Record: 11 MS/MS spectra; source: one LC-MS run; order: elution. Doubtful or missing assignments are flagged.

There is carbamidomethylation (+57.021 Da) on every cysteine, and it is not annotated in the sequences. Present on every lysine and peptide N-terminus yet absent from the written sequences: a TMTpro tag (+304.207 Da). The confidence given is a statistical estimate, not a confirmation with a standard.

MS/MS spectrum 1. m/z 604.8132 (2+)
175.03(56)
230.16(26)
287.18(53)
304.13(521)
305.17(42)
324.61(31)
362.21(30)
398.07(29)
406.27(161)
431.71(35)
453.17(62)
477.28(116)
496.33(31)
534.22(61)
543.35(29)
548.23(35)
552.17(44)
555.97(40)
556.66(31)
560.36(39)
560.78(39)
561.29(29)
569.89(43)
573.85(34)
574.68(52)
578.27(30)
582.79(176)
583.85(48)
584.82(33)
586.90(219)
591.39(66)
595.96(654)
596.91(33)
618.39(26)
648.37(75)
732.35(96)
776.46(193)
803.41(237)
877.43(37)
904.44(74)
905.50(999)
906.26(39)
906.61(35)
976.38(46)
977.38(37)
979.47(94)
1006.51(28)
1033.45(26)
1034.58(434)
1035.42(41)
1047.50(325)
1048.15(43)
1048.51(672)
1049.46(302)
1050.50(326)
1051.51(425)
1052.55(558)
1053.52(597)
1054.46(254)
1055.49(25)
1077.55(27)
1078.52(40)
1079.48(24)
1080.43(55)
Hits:
- TAGGGQEER, probability 99%
PTMs: only the fixed ones
Formula: C42[13C]7H82N14[15N]2O19
Theoretical neutral mass: 1207.6118 Da
Share of listed intensity explained: 42%
Protein: Penicillin amidase family protein (KY5_0496c, A0A291Q1Z8)
Order not fixed by the main ion series: none
Labelled peaks:
b7 905.50
prec-H2O(2+) 595.96
y2 304.13
b8 1034.58
y8 803.41
b6 776.46
b1 406.27
b2 477.28
y7 732.35
b5 648.37
b4 591.39
y1 175.03
y2-NH3 287.18
b8 M+1 1035.42
y4-H2O 543.35
a8 1006.51
y5 618.39

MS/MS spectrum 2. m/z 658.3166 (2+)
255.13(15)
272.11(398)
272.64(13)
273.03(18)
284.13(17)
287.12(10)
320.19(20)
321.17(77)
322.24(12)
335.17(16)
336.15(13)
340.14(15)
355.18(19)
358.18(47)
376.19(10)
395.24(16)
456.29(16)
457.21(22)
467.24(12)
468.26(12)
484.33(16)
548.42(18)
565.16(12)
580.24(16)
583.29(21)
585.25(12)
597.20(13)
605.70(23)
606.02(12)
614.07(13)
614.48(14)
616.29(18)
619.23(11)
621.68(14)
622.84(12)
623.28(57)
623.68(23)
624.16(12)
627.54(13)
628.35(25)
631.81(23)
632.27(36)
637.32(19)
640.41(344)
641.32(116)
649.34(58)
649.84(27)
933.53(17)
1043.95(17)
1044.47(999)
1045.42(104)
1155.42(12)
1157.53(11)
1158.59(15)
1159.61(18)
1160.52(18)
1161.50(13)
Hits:
- YETACDPR, probability 80%
Labelled peaks:
b6 1044.47
y2 272.11
b6 M+1 1045.42
prec-H2O(2+) 649.34

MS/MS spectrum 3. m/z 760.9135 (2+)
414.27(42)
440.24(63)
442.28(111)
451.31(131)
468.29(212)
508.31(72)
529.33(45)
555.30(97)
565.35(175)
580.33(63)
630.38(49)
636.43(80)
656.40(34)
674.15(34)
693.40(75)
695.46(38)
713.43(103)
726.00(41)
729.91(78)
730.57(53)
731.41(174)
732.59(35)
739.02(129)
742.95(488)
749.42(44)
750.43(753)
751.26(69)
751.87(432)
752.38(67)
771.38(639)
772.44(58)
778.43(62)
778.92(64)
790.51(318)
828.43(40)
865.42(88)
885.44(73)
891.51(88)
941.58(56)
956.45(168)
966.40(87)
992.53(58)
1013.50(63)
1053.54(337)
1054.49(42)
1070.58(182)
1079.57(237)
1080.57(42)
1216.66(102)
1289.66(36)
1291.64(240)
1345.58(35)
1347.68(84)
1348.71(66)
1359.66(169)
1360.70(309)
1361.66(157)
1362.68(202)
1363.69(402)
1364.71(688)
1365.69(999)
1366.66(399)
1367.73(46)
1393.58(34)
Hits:
- YSTDGGAGGK, probability 99%
PTMs: only the fixed ones
Formula: C53[13C]14H107N13[15N]4O22
Theoretical neutral mass: 1519.8128 Da
Share of listed intensity explained: 38%
Protein: Putative secreted protease (KY5_3060c, A0A291Q939)
Order not fixed by the main ion series: none
Labelled peaks:
y6 750.43
b4 771.38
prec-H2O(2+) 751.87
y9 1053.54
b1 468.29
b9 1070.58
y3 565.35
b7 956.45
y1 451.31
b2 555.30
y7 865.42
y8 966.40
y4 636.43
y5 693.40
b6 885.44
y2 508.31
y6 M+1 751.26
b8 1013.50
a1 440.24
b4 M+1 772.44
y9 M+1 1054.49
b5 828.43
b3 656.40

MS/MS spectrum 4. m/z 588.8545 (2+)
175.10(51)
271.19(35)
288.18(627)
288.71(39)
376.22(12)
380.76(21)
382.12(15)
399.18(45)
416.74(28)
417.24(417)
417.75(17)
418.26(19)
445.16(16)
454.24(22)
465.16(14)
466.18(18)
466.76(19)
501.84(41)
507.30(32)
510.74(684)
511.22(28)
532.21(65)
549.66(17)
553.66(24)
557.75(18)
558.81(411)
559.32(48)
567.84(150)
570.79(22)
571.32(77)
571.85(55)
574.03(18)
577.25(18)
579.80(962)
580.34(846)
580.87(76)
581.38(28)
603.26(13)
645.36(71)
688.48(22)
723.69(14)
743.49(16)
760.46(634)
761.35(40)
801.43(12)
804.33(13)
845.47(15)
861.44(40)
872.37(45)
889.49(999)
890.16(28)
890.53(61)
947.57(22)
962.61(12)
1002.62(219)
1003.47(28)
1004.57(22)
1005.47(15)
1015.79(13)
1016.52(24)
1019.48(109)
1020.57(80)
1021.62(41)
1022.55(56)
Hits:
- ALRDELR, probability 99%
PTMs: only the fixed ones
Formula: C44[13C]7H90N14[15N]2O15
Theoretical neutral mass: 1175.6947 Da
Share of listed intensity explained: 55%
Order not fixed by the main ion series: A1-L2
Labelled peaks:
b5 889.49
prec-H2O(2+) 579.80
b4 760.46
y2 288.18
y3 417.24
b6 1002.62
b3 645.36
y4 532.21
y1 175.10
b5-NH3 872.37
y3-H2O 399.18
b4 M+1 761.35
y2-NH3 271.19
b6 M+1 1003.47
y5 688.48

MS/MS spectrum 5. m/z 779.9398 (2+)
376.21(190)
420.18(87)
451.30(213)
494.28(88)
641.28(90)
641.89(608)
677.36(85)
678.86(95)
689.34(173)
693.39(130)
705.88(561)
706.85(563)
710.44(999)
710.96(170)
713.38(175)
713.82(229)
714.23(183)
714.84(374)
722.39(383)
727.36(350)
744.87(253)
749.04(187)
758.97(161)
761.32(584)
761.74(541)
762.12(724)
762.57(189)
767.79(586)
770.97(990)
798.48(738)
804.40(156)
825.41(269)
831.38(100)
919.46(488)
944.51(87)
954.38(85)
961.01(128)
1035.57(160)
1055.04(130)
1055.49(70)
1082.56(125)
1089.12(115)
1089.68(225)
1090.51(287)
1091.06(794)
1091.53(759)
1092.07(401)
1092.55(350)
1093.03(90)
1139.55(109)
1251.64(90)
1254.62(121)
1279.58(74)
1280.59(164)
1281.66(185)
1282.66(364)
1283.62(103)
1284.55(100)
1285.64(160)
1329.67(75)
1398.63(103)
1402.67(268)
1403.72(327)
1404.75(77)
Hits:
- DANGVPSYK, probability 90%
PTMs: only the fixed ones
Formula: C57[13C]14H113N13[15N]4O21
Theoretical neutral mass: 1557.8648 Da
Share of listed intensity explained: 17%
Protein: Cytochrome (KY5_7053c, A0A291QK38)
Order not fixed by the main ion series: A2-N3, G4-V5, P6-Y8
Labelled peaks:
prec-H2O(2+) 770.97
y4 798.48
b5 761.32
b8-H2O 1090.51
y1 451.30
y8 1139.55
b1 420.18
y6 954.38

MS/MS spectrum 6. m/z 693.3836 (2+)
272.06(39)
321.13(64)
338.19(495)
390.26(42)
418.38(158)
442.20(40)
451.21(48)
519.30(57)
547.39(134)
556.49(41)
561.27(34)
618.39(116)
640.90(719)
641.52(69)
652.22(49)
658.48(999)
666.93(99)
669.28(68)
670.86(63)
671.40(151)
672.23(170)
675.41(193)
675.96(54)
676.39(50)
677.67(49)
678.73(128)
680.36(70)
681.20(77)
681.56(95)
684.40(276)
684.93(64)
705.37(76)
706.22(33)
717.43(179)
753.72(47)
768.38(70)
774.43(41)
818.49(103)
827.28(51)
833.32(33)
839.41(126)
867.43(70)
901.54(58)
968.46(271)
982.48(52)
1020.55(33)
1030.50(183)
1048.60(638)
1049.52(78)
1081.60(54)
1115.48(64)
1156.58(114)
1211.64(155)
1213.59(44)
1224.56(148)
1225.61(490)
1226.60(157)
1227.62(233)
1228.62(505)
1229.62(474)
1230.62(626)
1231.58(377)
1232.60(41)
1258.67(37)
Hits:
- LEAVTTEYR, probability 99%
PTMs: only the fixed ones
Formula: C55[13C]7H101N13[15N]2O20
Theoretical neutral mass: 1384.7523 Da
Share of listed intensity explained: 32%
Order not fixed by the main ion series: T6-E7
Labelled peaks:
b7 1048.60
y2 338.19
prec-H2O(2+) 684.40
y8 968.46
b7-H2O 1030.50
b4 717.43
b1 418.38
b8 1211.64
b2 547.39
y7 839.41
b3 618.39
b5 818.49
b7 M+1 1049.52
y6 768.38
y5 669.28
y2-NH3 321.13
b6-H2O 901.54
a2 519.30
y5-NH3 652.22
a1 390.26
a7 1020.55

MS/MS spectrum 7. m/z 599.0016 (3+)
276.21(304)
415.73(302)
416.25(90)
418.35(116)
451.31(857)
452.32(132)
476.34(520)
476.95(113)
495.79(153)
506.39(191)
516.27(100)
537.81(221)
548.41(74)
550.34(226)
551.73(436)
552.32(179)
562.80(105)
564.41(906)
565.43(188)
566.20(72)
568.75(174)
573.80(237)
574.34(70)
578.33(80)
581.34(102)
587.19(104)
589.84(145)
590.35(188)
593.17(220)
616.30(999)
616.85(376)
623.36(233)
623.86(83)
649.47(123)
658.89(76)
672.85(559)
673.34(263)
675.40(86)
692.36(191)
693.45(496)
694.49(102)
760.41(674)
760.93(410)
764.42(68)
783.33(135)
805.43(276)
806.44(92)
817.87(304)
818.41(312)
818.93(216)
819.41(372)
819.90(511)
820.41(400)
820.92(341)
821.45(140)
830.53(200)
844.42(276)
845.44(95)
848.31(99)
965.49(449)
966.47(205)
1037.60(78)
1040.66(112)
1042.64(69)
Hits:
- ICNLCHEIK, probability 99%
PTMs: only the fixed ones
Formula: C65[13C]14H133N17[15N]4O21S2
Theoretical neutral mass: 1793.9777 Da
Share of listed intensity explained: 45%
Protein: Multi-component regulatory system-7 (KY5_5716c, A0A291QGX5)
Order not fixed by the main ion series: none
Labelled peaks:
b7(2+) 616.30
y2 564.41
y1 451.31
b8(2+) 672.85
y3 693.45
b5 965.49
b6(2+) 551.73
y4(2+) 415.73
b4 805.43
a2 550.34
prec-H2O(3+) 593.17
b5 M+1 966.47
y4 830.53
b3 692.36
y2 M+1 565.43
y5(2+) 495.79
y1 M+1 452.32
b1 418.35
y3 M+1 694.49
b4 M+1 806.44
y3-H2O or b3-NH3 675.40
b2 578.33

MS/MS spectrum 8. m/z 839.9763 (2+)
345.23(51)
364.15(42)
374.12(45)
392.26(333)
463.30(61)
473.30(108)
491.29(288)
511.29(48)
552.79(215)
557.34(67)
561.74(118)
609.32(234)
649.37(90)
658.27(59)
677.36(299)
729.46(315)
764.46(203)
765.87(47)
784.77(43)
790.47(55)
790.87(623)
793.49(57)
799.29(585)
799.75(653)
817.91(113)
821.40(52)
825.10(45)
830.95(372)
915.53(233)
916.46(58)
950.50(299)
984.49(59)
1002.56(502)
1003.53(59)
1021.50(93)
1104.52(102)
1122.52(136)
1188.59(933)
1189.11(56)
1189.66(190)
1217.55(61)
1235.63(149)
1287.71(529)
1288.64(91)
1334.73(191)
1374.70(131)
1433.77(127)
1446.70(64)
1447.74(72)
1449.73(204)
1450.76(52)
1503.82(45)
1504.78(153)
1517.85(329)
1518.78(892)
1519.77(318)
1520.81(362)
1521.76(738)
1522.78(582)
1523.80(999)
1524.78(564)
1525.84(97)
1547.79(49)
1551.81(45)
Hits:
- SVWSGEATLVVAR, probability 99%
PTMs: only the fixed ones
Formula: C69[13C]7H124N18[15N]2O22
Theoretical neutral mass: 1677.9375 Da
Share of listed intensity explained: 41%
Protein: ATP synthase epsilon chain (atpC, A0A291QFD2)
Order not fixed by the main ion series: none
Labelled peaks:
y11 1188.59
y12 1287.71
y10 1002.56
prec-H2O(2+) 830.95
b1 392.26
y7 729.46
b3 677.36
b6 950.50
b2 491.29
y9 915.53
b4 764.46
b10 1334.73
b12 1504.78
b9 1235.63
b8 1122.52
b11 1433.77
b2-H2O 473.30
b8-H2O 1104.52
b7 1021.50
y12 M+1 1288.64
a3 649.37
y5 557.34
b9-H2O 1217.55
a2 463.30
y10-H2O 984.49
y9 M+1 916.46
a5 793.49
b5 821.40
y3 345.23
a1 364.15

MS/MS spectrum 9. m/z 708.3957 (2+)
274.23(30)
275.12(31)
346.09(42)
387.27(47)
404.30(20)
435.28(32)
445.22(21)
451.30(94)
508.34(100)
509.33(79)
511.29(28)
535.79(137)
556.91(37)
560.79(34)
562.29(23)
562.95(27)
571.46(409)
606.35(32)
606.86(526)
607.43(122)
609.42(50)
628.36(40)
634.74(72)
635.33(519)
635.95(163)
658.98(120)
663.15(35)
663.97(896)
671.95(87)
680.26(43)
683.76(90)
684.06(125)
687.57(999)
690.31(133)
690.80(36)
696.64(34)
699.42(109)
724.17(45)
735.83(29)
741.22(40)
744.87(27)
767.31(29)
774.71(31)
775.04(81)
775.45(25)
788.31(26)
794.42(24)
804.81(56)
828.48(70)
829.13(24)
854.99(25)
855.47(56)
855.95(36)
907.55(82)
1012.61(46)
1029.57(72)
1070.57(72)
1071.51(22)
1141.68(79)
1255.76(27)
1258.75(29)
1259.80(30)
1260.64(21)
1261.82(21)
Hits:
- GLFATLYAAGGA, probability 90%
PTMs: only the fixed ones
Formula: C60[13C]7H103N13[15N]2O18
Theoretical neutral mass: 1414.7781 Da
Share of listed intensity explained: 7%
Protein: Maltokinase N-terminal cap domain-containing protein (KY5_0420c, A0A291Q1R4)
Order not fixed by the main ion series: G1-L6, A9-A12
Labelled peaks:
prec-H2O(2+) 699.42
b6 907.55
b8 1141.68
b7 1070.57
y5 346.09
y4 275.12
b7 M+1 1071.51

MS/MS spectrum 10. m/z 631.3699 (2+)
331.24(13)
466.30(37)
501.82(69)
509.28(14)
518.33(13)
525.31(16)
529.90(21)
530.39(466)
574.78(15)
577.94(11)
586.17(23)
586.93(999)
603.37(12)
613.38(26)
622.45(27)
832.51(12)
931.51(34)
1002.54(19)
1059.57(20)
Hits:
- DVAELVAGLA, probability 90%
PTMs: only the fixed ones
Formula: C50[13C]7H97N11[15N]2O18
Theoretical neutral mass: 1260.7250 Da
Share of listed intensity explained: 7%
Protein: Coproheme decarboxylase (chdC, A0A291QIC1)
Order not fixed by the main ion series: D1-L5, L9-A10
Labelled peaks:
b6 931.51
prec-H2O(2+) 622.45
b8 1059.57
b7 1002.54
y4 331.24
b5 832.51

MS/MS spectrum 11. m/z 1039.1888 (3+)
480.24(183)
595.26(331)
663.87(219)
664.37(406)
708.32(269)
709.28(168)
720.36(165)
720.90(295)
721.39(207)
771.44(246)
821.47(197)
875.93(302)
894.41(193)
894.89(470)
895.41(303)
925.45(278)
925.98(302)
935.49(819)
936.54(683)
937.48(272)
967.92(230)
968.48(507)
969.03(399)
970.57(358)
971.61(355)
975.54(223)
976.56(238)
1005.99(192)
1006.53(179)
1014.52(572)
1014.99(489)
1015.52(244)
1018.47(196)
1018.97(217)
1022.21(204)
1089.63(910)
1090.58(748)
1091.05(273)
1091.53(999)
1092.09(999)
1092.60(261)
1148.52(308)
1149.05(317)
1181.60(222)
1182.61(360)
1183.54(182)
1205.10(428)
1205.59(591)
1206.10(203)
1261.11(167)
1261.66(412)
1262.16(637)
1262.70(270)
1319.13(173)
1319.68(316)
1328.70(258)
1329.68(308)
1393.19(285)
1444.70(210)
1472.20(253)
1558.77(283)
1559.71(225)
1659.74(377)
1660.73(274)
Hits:
- HGVFTENPGTLTNDFFVNLLDM[+15.9949]GTR, probability 90%
PTMs: oxidation on M22
Formula: C132[13C]7H212N34[15N]2O43S
Theoretical neutral mass: 3114.5405 Da
Share of listed intensity explained: 35%
Protein: Catalase-peroxidase (katG, A0A291Q0V3)
Order not fixed by the main ion series: H1-E6, P8-T12, N13-D14, F16-V17, M22-R25
Labelled peaks:
b17(2+) 1091.53
b7 1089.63
y8 935.49
b7 M+1 1090.58
b15(2+) 968.48
b14(2+) 894.89
b19(2+) 1205.10
y5 595.26
b18(2+) 1148.52
b12 1558.77
y6 708.32
y11 1328.70
b12 M+1 1559.71
b6 975.54
y10 1181.60
y7 821.47
y4 480.24
b21(2+) 1319.13
b20(2+) 1261.11

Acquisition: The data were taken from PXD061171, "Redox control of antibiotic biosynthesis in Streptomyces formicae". Sample: Streptomyces formicae. Conditions of this sample: material: whole-cell biomass; medium: SFM agar; time: 5 days growth. Digestion of the proteins employed trypsin. How were the spectra acquired? On Orbitrap Eclipse, using CID. The fragment scans are low resolution (about ±0.5 m/z).